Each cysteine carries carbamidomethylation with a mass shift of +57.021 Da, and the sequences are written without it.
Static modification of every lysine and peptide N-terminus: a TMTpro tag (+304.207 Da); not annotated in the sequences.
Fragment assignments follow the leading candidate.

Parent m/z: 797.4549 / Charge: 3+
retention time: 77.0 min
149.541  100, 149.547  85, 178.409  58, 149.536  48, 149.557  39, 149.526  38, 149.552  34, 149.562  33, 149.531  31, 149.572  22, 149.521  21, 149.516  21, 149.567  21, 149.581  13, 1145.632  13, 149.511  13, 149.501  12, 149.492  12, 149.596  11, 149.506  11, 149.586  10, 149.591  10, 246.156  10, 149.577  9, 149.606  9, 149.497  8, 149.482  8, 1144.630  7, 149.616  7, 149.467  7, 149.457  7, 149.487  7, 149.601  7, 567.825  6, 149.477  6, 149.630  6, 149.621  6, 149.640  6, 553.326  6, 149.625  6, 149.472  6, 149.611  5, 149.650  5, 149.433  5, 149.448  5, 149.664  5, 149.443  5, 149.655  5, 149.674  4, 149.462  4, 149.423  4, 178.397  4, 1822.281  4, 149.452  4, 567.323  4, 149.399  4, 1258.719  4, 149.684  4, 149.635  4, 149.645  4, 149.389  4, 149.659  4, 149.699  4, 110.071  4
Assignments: 246.16 y2 +AR, 1144.63 y12, 567.32 b7²⁺, 110.07 H immonium
Match: ILHVDNHIGISIAGLTADAR [tentative, 60%]

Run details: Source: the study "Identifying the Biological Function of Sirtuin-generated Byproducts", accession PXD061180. Organism of origin: Homo sapiens. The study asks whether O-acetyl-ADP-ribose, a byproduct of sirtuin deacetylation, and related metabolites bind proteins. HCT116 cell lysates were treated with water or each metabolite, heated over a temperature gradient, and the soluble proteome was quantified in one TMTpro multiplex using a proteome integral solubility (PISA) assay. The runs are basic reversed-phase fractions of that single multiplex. The proteins underwent trypsin digestion. Note that the data were acquired on Orbitrap Fusion Lumos with HCD fragmentation.